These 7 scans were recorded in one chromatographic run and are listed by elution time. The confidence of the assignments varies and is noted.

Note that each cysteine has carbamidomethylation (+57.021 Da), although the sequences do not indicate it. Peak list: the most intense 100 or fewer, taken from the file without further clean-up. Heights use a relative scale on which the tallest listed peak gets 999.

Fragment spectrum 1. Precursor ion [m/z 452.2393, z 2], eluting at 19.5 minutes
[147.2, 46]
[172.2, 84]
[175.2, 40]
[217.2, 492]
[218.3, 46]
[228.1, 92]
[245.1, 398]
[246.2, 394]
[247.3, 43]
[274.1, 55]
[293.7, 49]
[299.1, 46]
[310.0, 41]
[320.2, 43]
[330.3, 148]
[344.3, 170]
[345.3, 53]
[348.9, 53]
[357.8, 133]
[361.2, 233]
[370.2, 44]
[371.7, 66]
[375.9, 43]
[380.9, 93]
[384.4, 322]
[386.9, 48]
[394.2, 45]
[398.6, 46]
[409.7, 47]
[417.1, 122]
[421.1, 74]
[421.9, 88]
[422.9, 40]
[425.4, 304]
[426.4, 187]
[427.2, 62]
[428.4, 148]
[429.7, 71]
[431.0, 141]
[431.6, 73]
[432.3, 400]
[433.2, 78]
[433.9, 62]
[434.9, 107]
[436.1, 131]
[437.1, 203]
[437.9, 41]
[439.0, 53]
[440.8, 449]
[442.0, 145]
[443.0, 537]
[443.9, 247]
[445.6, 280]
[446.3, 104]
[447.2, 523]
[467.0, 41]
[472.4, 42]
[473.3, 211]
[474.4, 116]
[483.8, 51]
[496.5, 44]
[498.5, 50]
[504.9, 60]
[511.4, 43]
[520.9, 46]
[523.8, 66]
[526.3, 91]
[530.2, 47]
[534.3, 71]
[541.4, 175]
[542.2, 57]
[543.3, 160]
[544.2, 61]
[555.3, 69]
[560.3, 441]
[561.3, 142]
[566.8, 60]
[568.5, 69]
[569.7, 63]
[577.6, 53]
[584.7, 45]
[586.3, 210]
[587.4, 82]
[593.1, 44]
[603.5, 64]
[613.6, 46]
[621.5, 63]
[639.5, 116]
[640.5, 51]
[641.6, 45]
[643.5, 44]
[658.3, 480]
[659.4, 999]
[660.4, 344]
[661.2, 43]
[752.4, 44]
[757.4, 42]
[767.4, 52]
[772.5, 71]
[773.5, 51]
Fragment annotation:
175.2 → y1
217.2 → a2
245.1 → b2
330.3 → y6 2+
344.3 → b3
361.2 → y3
432.3 → y4
433.2 → y4 M+1
443.0 → precursor-H2O 2+
472.4 → b4
526.3 → b5-NH3
543.3 → b5
544.2 → b5 M+1
560.3 → y5
561.3 → y5 M+1
659.4 → y6
660.4 → y6 M+1
772.5 → y7
Peptide candidates:
1. MLVQAGER - 85%
2. anything else - 15%
Bond coverage: 6 of 7

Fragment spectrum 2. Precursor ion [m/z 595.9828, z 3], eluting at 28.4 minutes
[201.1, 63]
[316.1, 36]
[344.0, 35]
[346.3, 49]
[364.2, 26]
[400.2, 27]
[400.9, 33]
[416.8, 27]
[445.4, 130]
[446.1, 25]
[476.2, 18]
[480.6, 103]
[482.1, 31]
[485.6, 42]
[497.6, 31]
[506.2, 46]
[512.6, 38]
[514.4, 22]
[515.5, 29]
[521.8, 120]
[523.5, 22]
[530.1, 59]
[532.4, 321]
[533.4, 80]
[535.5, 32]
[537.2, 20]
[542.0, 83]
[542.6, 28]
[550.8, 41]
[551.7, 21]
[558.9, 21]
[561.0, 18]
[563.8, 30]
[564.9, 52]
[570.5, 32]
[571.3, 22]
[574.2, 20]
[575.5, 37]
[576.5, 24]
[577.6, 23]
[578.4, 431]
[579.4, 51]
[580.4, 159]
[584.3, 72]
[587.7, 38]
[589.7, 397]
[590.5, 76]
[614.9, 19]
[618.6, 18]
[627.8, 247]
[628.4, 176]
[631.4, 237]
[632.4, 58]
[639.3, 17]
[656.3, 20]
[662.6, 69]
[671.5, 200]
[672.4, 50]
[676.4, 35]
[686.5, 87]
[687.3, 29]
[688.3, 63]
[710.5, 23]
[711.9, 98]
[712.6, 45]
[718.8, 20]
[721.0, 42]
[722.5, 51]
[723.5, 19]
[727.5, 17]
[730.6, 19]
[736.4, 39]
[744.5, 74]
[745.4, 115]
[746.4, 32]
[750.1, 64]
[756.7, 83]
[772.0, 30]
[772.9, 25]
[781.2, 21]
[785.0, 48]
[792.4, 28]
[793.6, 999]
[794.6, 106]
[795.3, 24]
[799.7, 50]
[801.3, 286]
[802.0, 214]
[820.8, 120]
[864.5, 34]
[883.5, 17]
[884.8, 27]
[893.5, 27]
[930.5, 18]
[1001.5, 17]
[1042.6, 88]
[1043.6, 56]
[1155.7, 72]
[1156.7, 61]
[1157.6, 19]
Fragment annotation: nothing assigned
Peptide candidates: none found

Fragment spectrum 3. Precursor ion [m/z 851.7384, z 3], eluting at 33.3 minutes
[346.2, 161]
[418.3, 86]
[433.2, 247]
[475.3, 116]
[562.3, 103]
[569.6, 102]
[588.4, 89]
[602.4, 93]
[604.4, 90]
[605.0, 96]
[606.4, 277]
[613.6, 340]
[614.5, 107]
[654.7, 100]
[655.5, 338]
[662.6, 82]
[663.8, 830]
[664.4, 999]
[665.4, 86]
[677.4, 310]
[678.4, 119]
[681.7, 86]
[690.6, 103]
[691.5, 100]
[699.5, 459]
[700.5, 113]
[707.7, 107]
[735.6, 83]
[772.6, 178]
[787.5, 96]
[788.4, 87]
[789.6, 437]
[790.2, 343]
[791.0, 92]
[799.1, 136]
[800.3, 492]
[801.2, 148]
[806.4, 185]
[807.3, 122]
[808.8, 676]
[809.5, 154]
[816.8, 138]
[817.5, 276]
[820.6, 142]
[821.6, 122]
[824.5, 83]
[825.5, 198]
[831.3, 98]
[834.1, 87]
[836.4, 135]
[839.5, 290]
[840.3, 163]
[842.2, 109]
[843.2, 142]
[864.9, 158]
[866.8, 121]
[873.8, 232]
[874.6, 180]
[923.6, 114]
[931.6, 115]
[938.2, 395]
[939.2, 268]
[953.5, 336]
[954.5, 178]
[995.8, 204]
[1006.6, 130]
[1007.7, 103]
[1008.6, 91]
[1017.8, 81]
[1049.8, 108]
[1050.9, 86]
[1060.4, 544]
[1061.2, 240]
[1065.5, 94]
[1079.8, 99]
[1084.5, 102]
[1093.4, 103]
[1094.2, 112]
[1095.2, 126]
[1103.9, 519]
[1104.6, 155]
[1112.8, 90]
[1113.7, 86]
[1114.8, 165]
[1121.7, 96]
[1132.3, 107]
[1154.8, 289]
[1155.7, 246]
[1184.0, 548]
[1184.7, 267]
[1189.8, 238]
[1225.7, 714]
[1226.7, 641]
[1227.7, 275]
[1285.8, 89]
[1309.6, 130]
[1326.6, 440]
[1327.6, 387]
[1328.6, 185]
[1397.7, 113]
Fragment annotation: nothing assigned
Peptide candidates: no confident match

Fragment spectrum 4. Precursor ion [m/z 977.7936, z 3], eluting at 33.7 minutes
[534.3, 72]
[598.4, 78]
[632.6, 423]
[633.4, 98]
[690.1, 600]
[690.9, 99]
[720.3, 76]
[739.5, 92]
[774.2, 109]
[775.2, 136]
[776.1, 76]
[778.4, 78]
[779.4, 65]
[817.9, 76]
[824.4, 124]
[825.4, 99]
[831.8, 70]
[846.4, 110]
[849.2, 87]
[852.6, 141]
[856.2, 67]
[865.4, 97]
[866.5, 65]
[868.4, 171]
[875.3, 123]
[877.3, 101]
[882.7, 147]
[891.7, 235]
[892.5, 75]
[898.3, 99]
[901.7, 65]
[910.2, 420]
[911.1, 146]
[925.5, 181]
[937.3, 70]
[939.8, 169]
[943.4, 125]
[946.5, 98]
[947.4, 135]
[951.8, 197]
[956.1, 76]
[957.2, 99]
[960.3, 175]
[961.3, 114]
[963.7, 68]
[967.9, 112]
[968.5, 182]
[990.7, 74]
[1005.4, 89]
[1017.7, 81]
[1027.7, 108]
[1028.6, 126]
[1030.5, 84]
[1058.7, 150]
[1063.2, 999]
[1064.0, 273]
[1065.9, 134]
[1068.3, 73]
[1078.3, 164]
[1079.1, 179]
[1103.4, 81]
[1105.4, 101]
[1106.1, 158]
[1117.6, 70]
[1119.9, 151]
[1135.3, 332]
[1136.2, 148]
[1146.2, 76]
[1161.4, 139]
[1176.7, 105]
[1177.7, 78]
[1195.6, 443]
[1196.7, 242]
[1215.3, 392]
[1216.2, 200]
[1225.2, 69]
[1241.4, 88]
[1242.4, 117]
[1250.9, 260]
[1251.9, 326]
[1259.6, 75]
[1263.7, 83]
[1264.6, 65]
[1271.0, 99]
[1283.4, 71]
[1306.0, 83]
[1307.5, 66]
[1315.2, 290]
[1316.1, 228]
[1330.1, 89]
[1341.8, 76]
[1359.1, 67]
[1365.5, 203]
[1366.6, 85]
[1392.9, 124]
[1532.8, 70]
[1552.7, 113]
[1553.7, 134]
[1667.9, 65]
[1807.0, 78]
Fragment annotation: nothing assigned
Peptide candidates: unassigned

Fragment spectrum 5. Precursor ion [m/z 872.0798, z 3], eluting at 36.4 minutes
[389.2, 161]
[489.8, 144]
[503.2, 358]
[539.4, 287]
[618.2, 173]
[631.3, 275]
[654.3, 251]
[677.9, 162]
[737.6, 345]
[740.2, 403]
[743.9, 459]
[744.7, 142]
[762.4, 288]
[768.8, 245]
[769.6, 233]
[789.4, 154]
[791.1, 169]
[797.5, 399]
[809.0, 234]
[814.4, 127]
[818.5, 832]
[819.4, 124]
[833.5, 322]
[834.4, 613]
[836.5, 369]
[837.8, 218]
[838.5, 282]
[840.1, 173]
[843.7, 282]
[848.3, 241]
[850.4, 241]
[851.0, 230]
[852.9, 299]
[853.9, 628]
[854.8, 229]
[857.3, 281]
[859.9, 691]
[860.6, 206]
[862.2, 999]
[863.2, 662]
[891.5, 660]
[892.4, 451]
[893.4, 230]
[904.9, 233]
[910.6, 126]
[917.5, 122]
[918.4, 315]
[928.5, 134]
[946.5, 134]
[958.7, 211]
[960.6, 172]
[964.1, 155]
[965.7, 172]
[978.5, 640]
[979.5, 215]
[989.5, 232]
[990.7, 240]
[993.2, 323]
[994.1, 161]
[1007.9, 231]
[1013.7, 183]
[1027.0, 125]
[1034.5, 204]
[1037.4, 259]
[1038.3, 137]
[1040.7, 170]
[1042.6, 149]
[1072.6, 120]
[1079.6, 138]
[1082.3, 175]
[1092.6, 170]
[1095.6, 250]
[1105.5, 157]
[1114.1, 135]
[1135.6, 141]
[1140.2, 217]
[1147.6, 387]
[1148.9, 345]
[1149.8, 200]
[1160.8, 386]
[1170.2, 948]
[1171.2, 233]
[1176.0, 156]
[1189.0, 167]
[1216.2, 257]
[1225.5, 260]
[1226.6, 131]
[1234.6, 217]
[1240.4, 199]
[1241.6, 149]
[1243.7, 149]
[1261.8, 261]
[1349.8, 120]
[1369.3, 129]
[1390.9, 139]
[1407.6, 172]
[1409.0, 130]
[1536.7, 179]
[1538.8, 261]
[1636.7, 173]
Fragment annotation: nothing assigned
Peptide candidates: unassigned

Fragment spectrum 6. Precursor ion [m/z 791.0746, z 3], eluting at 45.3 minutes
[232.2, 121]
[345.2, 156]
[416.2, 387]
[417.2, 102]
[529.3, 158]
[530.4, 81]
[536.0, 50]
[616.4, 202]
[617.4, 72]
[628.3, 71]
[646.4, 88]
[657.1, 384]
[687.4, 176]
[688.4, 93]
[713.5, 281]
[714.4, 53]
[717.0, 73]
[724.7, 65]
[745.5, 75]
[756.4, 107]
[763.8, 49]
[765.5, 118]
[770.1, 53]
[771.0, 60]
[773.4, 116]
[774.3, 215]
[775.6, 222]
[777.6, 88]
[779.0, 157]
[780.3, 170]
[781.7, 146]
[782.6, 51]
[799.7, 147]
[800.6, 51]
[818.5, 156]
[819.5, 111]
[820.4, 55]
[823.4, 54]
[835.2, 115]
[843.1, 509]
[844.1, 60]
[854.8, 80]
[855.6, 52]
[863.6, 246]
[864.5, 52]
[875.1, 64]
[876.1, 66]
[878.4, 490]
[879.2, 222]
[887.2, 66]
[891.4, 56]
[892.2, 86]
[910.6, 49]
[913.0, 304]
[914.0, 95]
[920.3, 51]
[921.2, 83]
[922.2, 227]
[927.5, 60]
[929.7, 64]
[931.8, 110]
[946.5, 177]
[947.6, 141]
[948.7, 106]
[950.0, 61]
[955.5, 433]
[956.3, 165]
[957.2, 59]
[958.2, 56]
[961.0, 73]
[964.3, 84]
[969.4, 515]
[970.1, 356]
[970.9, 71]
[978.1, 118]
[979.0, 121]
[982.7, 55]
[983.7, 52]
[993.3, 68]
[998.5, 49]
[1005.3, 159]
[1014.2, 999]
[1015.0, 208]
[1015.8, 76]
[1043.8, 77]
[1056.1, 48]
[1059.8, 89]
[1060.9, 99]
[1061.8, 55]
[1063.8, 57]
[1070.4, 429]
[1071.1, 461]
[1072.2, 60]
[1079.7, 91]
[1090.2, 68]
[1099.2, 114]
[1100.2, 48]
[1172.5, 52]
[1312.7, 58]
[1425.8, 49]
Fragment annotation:
232.2 → y2
345.2 → y3
416.2 → y4
417.2 → y4 M+1
529.3 → y5
616.4 → y6
617.4 → y6 M+1
628.3 → b6-NH3
687.4 → y7
688.4 → y7 M+1
773.4 → b8
799.7 → y15 2+
818.5 → y8
835.2 → y16 2+
863.6 → y17 2+
878.4 → b17 2+
946.5 → y9
978.1 → b19 2+
1070.4 → b11 or b21 2+
Peptide candidates:
1. NVACSIGAPEAQLIQMASLALGR as its M+1 isotope - 90%
Bond coverage: 11 of 22

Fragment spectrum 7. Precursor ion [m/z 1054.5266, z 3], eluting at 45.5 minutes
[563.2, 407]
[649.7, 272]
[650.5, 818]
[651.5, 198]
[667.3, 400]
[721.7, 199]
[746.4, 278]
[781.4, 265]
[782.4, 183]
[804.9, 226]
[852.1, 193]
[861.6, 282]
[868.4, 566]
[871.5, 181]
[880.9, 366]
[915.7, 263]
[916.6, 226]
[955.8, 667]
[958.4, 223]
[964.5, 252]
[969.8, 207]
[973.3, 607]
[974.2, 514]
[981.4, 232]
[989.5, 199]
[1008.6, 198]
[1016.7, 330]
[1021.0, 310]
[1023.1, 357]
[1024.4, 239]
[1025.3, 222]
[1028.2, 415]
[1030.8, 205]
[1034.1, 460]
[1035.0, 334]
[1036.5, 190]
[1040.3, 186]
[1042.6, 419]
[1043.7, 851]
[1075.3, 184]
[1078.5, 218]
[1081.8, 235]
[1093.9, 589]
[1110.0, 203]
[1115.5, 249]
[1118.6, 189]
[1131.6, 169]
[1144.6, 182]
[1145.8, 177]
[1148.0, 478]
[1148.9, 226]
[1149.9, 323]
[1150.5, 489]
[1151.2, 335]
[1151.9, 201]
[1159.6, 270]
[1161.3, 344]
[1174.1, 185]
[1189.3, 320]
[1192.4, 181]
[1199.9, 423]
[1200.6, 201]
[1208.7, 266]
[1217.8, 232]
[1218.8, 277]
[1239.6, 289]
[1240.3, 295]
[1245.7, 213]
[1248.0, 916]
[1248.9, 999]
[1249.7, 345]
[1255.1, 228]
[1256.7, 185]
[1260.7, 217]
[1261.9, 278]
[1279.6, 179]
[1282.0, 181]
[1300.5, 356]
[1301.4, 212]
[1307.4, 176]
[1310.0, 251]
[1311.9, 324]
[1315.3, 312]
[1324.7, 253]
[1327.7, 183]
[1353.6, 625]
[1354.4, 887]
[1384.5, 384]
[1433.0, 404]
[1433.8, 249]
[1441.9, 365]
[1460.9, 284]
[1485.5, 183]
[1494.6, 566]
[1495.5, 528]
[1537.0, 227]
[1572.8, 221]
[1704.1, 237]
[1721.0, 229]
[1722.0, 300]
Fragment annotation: nothing assigned
Peptide candidates: not identified

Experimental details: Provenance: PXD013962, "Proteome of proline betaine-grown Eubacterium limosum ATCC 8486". The origin of the sample is Eubacterium limosum. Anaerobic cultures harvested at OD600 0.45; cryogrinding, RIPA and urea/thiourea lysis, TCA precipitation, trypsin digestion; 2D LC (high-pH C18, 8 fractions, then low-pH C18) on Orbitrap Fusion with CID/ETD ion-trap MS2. Sample conditions: strain: ATCC 8486; material: cells; medium: defined medium with 50 mM proline betaine; treatment: growth substrate proline betaine. Proteins were proteolysed with trypsin. Instrument used: Orbitrap Fusion. Fragment m/z values are accurate only to about 0.5.